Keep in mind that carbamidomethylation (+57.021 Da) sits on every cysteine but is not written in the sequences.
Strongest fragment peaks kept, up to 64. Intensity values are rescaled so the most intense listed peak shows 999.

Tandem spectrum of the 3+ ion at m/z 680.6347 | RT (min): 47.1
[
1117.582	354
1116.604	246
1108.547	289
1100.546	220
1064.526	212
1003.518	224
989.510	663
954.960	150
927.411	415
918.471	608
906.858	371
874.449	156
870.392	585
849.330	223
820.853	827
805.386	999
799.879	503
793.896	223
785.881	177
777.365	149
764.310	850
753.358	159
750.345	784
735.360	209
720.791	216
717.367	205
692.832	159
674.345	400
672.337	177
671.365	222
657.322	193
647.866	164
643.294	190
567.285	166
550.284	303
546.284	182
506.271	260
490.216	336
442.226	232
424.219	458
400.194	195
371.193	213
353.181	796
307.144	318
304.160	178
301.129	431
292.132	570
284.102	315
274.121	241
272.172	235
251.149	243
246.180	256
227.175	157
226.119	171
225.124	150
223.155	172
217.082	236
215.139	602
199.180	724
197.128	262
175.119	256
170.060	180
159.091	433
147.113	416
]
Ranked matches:
1. WNVISCSVDCRTEEER (near certain, 99%)
Monoisotopic mass: 2038.8837 Da; Explained intensity: 24%; Bond coverage: 8 of 15
Fragment annotation: 159.091 is immonium W, 175.119 is y1, 284.102 is b2-NH3, 301.129 is b2, 304.160 is y2, 400.194 is b3, 490.216 is y7++, 720.791 is y11++, 764.310 is y12++, 820.853 is y13++, 870.392 is y14++, 927.411 is y15++

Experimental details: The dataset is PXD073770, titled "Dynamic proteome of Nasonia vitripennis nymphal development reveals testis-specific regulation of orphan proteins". Sample species: Nasonia vitripennis. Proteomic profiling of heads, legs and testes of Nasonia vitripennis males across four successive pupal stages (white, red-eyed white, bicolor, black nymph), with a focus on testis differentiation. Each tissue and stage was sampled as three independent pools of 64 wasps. Digestion was done with trypsin. Instrument for these spectra: Q Exactive HF.